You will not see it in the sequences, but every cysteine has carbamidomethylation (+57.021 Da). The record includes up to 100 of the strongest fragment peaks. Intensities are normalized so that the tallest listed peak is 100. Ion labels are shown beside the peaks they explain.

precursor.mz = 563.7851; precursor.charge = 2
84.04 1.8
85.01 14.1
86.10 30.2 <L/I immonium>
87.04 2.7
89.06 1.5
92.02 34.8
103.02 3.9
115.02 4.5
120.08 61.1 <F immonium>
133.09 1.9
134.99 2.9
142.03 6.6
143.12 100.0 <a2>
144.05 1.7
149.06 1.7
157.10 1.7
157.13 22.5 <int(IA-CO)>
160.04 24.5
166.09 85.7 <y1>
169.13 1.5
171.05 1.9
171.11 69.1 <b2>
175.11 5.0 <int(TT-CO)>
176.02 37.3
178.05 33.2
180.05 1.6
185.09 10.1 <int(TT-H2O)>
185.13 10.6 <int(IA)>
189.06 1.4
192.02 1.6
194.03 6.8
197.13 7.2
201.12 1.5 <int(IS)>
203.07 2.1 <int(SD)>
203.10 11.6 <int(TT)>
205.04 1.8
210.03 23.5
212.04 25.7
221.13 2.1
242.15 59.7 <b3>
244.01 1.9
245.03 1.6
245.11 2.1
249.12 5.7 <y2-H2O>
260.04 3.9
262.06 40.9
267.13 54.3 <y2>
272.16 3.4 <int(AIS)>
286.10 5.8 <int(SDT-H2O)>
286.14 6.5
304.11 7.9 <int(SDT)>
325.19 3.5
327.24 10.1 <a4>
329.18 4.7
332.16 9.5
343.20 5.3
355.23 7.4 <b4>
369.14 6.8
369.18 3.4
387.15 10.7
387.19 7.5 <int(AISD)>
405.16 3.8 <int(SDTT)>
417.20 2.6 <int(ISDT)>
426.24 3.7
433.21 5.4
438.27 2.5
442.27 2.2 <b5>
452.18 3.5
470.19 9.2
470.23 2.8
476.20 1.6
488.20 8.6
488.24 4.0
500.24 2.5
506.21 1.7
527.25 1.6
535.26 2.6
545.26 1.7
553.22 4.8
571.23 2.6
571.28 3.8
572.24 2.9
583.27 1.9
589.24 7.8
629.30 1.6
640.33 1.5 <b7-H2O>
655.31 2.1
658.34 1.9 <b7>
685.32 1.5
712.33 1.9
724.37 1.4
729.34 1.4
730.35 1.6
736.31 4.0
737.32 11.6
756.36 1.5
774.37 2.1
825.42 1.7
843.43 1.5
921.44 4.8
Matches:
  GIAISDTTTTF (prob. 99%)
Calculated mass: 1125.5554 Da | Share of listed intensity explained: 56% | Neutral mass: 1125.556 Da | Specificity: one end was not made by the enzyme | Residues the ladder does not order: G1-I2, D6-T7

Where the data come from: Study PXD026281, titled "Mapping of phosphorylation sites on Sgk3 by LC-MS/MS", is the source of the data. The sample was sourced from Homo sapiens. The sample: strain: Sf9 insect cells (expression host); material: purified recombinant Sgk3 protein; extract: GluC digest. Peptides were produced with Glu-C as the protease. For these measurements the instrument was Q Exactive. Fragment m/z values are singly charged equivalents where a charge could be assigned, and as recorded otherwise.